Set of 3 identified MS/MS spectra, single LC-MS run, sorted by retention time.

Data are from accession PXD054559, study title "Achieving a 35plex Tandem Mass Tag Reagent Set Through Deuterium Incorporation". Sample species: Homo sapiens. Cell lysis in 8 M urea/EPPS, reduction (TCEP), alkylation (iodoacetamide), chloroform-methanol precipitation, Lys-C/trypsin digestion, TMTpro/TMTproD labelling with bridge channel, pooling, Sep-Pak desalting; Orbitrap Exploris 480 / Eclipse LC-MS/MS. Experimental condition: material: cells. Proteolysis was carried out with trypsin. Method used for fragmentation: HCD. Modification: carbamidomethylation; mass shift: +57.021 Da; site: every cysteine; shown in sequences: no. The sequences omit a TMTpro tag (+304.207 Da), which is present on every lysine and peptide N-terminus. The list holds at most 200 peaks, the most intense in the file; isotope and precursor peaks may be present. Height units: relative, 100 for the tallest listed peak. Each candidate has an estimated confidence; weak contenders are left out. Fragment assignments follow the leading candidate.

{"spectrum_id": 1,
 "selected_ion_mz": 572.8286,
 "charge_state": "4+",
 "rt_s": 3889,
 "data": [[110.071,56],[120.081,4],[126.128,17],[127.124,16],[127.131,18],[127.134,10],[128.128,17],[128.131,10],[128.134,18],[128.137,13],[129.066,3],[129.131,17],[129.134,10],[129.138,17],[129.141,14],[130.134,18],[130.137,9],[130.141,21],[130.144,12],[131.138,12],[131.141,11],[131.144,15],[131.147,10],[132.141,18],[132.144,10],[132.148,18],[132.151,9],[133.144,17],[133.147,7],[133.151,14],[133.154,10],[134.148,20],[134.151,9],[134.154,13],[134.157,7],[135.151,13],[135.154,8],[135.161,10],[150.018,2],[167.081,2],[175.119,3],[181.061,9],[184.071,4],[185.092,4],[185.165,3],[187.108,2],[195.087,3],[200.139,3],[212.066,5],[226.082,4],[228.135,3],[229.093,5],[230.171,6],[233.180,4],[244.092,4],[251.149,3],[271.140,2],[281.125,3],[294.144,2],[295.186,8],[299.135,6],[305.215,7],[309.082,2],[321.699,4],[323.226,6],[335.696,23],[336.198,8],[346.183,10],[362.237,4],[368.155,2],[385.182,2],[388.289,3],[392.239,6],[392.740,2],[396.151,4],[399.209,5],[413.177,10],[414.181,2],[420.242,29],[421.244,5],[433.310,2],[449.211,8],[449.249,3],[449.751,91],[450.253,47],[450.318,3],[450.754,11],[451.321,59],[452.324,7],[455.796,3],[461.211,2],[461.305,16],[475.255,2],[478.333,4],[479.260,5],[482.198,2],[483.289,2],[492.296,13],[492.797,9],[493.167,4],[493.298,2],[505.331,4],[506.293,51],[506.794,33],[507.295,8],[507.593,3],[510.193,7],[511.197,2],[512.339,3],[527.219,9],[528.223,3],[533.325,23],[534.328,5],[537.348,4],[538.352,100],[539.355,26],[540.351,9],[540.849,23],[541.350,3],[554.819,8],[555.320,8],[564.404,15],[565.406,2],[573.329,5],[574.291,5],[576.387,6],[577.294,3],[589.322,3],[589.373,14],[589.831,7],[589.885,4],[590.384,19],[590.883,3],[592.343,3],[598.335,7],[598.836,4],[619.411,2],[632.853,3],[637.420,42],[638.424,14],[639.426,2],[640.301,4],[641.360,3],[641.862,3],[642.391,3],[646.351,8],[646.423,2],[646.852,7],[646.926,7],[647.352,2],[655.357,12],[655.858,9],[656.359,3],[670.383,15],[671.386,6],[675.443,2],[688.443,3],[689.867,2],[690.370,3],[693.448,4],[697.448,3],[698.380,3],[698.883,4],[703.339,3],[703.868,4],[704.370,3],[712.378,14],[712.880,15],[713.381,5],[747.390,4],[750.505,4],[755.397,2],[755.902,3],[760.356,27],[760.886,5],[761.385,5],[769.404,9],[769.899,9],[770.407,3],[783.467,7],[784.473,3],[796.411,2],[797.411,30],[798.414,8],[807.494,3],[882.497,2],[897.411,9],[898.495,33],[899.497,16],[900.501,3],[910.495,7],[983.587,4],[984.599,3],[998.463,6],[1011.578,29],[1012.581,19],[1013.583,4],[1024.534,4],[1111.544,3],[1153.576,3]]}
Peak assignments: y1+ (451.321) | y2+ (538.352) | y3+ (637.420) | y4+ (750.505) | b1+ (420.242) | b2+ (533.325) | b3+ (670.383) | b3++ (335.696) | b4+ (783.467) | b4++ (392.239) | b5+ (898.495) | b5++ (449.751) | b6+ (1011.578) | b6++ (506.293) | b7++ (554.819) | b8++ (598.335) | b9++ (655.357) | b10++ (712.378) | b11++ (769.404) | y1-H2O+ (433.310) | y3-H2O+ (619.411) | b9-H2O++ (646.351) | b10-NH3++ (703.868) | b11-NH3++ (760.886) | a2+ (505.331) | a3+ (642.391) | a6+ (983.587) | int PS-H2O (167.081) | int PS (185.092) | int VS (187.108) | int NL-CO (200.139) | int NL (228.135) | int NN (229.093) | int IH (251.149) | int PSN-H2O (281.125) | int PSN (299.135) | int PSNN (413.177) | int IHLD (479.260) | int PSNNN (527.219) | int PSNNNL (640.301) | imm H (110.071) | whole tag (305.215) | reporter (126.128) | reporter (127.124) | reporter (127.131) | reporter (127.134) | reporter (128.128) | reporter (128.131) | reporter (128.134) | reporter (128.137) | reporter (129.131) | reporter (129.134) | reporter (129.138) | reporter (129.141) | reporter (130.134) | reporter (130.137) | reporter (130.141) | reporter (130.144) | reporter (131.138) | reporter (131.141) | reporter (131.144) | reporter (131.147) | reporter (132.141) | reporter (132.144) | reporter (132.148) | reporter (132.151) | reporter (133.144) | reporter (133.147) | reporter (133.151) | reporter (133.154) | reporter (134.148) | reporter (134.151) | reporter (134.154) | reporter (134.157) | reporter (135.151) | reporter (135.154) | reporter (135.161) | b3++ 13C (336.198) | b4++ 13C (392.740) | int PSNN 13C (414.181) | b1+ 13C (421.244) | b5++ 13C (450.253) | b5++ 13C2 (450.754) | y1+ 13C (452.324) | b6++ 13C (506.794) | b6++ 13C2 (507.295) | int PSNNN 13C (528.223) | b2+ 13C (534.328) | y2+ 13C (539.355) | b7++ 13C (555.320) | b8++ 13C (598.836) | y3+ 13C (638.424) | y3+ 13C2 (639.426) | b9-H2O++ 13C (646.852) | b9-H2O++ 13C2 (647.352) | b9++ 13C (655.858) | b9++ 13C2 (656.359) | b3+ 13C (671.386) | b10-NH3++ 13C (704.370) | b10++ 13C (712.880) | b10++ 13C2 (713.381) | b11-NH3++ 13C (761.385) | b11++ 13C (769.899) | b11++ 13C2 (770.407) | b4+ 13C (784.473) | b5+ 13C (899.497) | b5+ 13C2 (900.501) | b6+ 13C (1012.581) | b6+ 13C2 (1013.583)
Putative peptide: DIHLDLPSNNNLVSK selected as M+1
How sure: 0.99
PTMs: only the fixed ones
Precursor neutral mass: 2287.285 Da (M+1 peak)

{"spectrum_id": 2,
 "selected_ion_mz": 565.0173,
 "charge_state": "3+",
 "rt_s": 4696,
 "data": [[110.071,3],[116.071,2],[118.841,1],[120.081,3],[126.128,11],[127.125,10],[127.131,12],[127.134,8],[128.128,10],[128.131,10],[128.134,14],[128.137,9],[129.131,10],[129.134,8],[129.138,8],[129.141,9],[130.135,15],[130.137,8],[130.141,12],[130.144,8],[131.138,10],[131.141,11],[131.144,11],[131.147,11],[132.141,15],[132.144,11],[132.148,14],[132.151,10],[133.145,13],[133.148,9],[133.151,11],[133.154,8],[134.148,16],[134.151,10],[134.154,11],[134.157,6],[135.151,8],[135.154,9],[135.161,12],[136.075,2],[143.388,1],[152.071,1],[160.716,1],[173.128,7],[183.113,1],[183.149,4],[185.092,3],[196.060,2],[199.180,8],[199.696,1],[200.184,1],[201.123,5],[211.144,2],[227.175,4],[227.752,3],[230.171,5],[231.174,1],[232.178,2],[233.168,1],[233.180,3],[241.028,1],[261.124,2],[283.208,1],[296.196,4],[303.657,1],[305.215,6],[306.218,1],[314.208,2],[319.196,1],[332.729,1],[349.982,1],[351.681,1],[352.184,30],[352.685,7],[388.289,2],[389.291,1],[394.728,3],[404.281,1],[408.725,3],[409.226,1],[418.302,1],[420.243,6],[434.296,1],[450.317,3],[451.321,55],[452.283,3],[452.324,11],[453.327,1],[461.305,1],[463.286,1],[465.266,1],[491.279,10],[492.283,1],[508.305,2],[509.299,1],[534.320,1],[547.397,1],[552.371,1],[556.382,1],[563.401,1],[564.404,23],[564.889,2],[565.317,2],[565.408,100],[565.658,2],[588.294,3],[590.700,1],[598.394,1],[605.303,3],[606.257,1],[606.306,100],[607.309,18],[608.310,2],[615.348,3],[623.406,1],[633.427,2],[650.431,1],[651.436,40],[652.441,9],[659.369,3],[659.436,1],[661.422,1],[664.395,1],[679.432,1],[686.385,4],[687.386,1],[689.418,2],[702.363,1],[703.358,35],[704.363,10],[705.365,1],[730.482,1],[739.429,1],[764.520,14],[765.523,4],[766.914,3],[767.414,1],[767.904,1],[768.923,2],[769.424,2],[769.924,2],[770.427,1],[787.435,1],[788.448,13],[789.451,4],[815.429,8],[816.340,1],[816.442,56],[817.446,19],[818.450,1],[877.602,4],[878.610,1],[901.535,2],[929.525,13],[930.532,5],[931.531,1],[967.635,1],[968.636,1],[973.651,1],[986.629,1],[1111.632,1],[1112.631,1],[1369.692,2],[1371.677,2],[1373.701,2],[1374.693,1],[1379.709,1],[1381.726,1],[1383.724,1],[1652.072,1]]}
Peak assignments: y1+ (451.321) | y3+ (651.436) | y4+ (764.520) | y5+ (877.602) | b1+ (420.243) | b2+ (491.279) | b3+ (606.306) | b4+ (703.358) | b5+ (816.442) | b6+ (929.525) | y1-NH3+ (434.296) | y3-H2O+ (633.427) | b3-H2O+ (588.294) | b8-H2O+ (1111.632) | a2+ (463.286) | a5+ (788.448) | a6+ (901.535) | int IS-CO (173.128) | int IS-H2O (183.113) | int PI-CO (183.149) | int IL-CO (199.180) | int IS (201.123) | int PI (211.144) | int IL (227.175) | int LIS-H2O (296.196) | int LIS (314.208) | whole tag (305.215) | reporter (126.128) | reporter (127.125) | reporter (127.131) | reporter (127.134) | reporter (128.128) | reporter (128.131) | reporter (128.134) | reporter (128.137) | reporter (129.131) | reporter (129.134) | reporter (129.138) | reporter (129.141) | reporter (130.135) | reporter (130.137) | reporter (130.141) | reporter (130.144) | reporter (131.138) | reporter (131.141) | reporter (131.144) | reporter (131.147) | reporter (132.141) | reporter (132.144) | reporter (132.148) | reporter (132.151) | reporter (133.145) | reporter (133.148) | reporter (133.151) | reporter (133.154) | reporter (134.148) | reporter (134.151) | reporter (134.154) | reporter (134.157) | reporter (135.151) | reporter (135.154) | reporter (135.161) | int IL-CO 13C (200.184) | whole tag 13C (306.218) | y1+ 13C (452.324) | y1+ 13C2 (453.327) | b2+ 13C (492.283) | b3+ 13C (607.309) | b3+ 13C2 (608.310) | y3+ 13C (652.441) | b4+ 13C (704.363) | b4+ 13C2 (705.365) | y4+ 13C (765.523) | a5+ 13C (789.451) | b5+ 13C (817.446) | b5+ 13C2 (818.450) | y5+ 13C (878.610) | b6+ 13C (930.532) | b6+ 13C2 (931.531) | b8-H2O+ 13C (1112.631)
Putative peptide: N[Deamidated]ADPILISLK
How sure: 0.99
PTMs: deamidation on N1
Precursor neutral mass: 1692.030 Da

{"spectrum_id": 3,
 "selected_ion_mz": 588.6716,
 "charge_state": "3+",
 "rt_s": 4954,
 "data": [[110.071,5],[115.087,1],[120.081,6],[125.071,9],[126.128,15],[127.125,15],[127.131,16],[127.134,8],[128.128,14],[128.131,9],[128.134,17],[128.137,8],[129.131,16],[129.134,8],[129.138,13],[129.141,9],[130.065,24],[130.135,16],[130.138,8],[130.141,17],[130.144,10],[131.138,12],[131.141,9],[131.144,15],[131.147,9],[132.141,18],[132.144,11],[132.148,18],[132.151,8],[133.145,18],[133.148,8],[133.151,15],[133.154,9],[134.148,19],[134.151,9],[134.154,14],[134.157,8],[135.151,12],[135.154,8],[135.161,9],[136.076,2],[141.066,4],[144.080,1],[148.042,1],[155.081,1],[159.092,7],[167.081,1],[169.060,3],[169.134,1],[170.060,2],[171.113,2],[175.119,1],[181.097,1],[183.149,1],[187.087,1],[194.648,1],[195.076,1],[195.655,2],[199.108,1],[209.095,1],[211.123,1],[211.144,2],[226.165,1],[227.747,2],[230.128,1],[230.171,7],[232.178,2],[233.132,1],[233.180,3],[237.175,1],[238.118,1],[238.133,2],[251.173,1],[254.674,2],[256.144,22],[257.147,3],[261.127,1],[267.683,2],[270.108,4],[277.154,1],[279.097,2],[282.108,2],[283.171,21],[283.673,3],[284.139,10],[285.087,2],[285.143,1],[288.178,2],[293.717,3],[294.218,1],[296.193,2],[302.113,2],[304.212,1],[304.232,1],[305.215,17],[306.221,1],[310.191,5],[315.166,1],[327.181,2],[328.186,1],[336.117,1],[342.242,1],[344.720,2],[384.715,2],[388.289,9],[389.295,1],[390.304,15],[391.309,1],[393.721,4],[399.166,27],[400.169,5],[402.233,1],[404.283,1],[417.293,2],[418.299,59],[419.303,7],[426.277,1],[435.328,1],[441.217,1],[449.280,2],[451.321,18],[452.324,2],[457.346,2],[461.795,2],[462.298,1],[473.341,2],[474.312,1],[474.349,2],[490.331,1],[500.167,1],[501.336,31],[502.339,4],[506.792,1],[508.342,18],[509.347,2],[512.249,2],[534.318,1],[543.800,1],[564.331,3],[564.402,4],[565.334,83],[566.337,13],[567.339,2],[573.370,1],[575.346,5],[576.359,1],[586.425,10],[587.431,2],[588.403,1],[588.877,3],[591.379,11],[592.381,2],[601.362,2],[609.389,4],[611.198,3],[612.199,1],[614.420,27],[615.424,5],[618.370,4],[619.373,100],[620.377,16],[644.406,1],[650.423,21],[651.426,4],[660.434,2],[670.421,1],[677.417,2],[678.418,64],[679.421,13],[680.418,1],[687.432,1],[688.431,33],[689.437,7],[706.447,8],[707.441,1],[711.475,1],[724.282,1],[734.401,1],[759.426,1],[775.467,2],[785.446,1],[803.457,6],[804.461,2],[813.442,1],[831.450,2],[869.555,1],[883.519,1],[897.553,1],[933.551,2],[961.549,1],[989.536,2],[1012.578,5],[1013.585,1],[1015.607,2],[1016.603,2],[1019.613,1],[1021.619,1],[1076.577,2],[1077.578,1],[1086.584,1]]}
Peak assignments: y1+ (451.321) | y1++ (226.165) | y2+ (508.342) | y2++ (254.674) | y3+ (591.379) | y3++ (296.193) | y4+ (688.431) | y4++ (344.720) | y5+ (803.457) | y5++ (402.233) | y6+ (989.536) | y7+ (1086.584) | y7++ (543.800) | b1+ (418.299) | b2+ (565.334) | b3+ (678.418) | b4+ (775.467) | b5+ (961.549) | b6+ (1076.577) | y2-H2O+ (490.331) | y3-H2O+ (573.370) | y4-H2O+ (670.421) | y5-H2O+ (785.446) | y5-NH3++ (393.721) | b2-CH4SO+ (501.336) | b3-CH4SO+ (614.420) | b4-CH4SO+ (711.475) | b5-CH4SO+ (897.553) | b6-CH4SO+ (1012.578) | a1+ (390.304) | a3+ (650.423) | a5+ (933.551) | precursor-CH4SO+++ (567.339) | int T[Dehydrated]G (141.066) | int PT[Dehydrated] (181.097) | int LP-CO (183.149) | int LP (211.144) | int M[Oxidation]L-CO (233.132) | int PT[Dehydrated]G (238.118) | int PW-CO (256.144) | int M[Oxidation]L (261.127) | int PW (284.139) | int WD (302.113) | int PWD (399.166) | int LPWD (512.249) | imm W (159.092) | whole tag (305.215) | reporter (126.128) | reporter (127.125) | reporter (127.131) | reporter (127.134) | reporter (128.128) | reporter (128.131) | reporter (128.134) | reporter (128.137) | reporter (129.131) | reporter (129.134) | reporter (129.138) | reporter (129.141) | reporter (130.135) | reporter (130.138) | reporter (130.141) | reporter (130.144) | reporter (131.138) | reporter (131.141) | reporter (131.144) | reporter (131.147) | reporter (132.141) | reporter (132.144) | reporter (132.148) | reporter (132.151) | reporter (133.145) | reporter (133.148) | reporter (133.151) | reporter (133.154) | reporter (134.148) | reporter (134.151) | reporter (134.154) | reporter (134.157) | reporter (135.151) | reporter (135.154) | reporter (135.161) | int PW-CO 13C (257.147) | int PW 13C (285.143) | whole tag 13C (306.221) | a1+ 13C (391.309) | int PWD 13C (400.169) | b1+ 13C (419.303) | y1+ 13C (452.324) | b2-CH4SO+ 13C (502.339) | y2+ 13C (509.347) | b2+ 13C (566.337) | y3+ 13C (592.381) | b3-CH4SO+ 13C (615.424) | a3+ 13C (651.426) | b3+ 13C (679.421) | b3+ 13C2 (680.418) | y4+ 13C (689.437) | y5+ 13C (804.461) | b6-CH4SO+ 13C (1013.585) | b6+ 13C (1077.578)
Putative peptide: IM[Oxidation]LPWDPT[Dehydrated]GK
How sure: 0.90
PTMs: oxidation on M2 and dehydration on T8
Precursor neutral mass: 1762.993 Da